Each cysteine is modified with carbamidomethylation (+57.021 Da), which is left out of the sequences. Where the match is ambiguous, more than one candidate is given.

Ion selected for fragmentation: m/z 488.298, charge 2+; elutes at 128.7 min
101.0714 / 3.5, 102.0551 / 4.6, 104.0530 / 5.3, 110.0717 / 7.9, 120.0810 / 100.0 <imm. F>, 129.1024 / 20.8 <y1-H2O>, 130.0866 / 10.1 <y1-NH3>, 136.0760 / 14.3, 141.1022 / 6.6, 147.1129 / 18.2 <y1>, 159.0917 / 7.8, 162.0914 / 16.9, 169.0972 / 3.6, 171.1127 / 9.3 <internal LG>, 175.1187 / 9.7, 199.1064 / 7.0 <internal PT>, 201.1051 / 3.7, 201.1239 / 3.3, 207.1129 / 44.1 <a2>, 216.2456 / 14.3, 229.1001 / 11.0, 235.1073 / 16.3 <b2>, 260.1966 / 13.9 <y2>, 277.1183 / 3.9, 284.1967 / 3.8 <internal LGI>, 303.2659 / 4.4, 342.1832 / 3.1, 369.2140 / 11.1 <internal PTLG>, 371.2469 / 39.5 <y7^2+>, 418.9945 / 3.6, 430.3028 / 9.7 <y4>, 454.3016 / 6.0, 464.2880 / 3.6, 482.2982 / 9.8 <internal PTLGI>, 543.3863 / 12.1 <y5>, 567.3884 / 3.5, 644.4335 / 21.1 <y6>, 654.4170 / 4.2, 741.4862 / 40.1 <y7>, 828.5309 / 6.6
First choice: FSPTLGILK
Confidence: confident
Modified residues: none; Elemental formula: C47H78N10O12; Theoretical neutral mass: 974.5801 Da; Bond coverage: 6 of 8; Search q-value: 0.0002; From protein: Ankyrin repeat domain-containing protein 29 (ANKRD29, Q8N6D5); Protein positions: 233-241; Observed mass: 974.581 Da

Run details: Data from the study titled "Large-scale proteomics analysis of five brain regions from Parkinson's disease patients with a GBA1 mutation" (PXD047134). The material is from Homo sapiens. Non-targeted proteomics of post-mortem brain tissue from Parkinson's disease patients with a GBA1 mutation, idiopathic Parkinson's disease patients and matched controls. The study asks how protein levels and pathways differ between these groups across five brain regions. The sample: material: brain tissue; clinical group: idiopathic Parkinson's disease. Protease for the digest: trypsin. The instrument was Q Exactive HF, and the fragmentation method was HCD.